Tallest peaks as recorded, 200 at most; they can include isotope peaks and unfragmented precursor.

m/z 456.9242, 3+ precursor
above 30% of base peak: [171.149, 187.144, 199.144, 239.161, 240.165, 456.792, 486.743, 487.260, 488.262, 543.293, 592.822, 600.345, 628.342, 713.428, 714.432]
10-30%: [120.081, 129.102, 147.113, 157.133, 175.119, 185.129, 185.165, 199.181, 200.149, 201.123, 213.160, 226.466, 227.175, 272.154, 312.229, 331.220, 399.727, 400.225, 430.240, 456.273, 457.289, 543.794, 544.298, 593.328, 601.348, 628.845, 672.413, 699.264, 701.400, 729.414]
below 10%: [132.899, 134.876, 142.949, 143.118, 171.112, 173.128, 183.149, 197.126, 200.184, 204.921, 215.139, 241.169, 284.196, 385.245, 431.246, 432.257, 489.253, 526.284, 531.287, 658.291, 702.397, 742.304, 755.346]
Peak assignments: 157.13 a2, 175.12 y1, 185.13 b2, 272.15 y4++, 284.20 b3, 331.22 y2, 385.25 AVIT internal, 486.74 y8++, 543.29 y4, 544.30 y4 isotope, 592.82 y10++, 593.33 y10++ isotope, 628.34 y11++, 628.85 y11++ isotope, 755.35 y6-NH3
What it could be: {"IAVITVNDPDRR": "very high"}
Mods: none; Chemical formula: C58H101N19O19; Error: -1.0 ppm; Matched intensity: 24%; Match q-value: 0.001; Observed mass: 1367.751 Da; Order not shown by the fragments: T5-D8, P9-D10

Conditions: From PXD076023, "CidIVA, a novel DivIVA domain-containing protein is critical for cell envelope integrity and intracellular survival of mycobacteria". Sample details: organism: Mycobacterium smegmatis; material: cell lysate immunoprecipitate; treatment: anti-FLAG pull-down; time: 12 h growth. Protein digestion was performed with trypsin. Fragment spectra were generated by HCD and measured on orbitrap.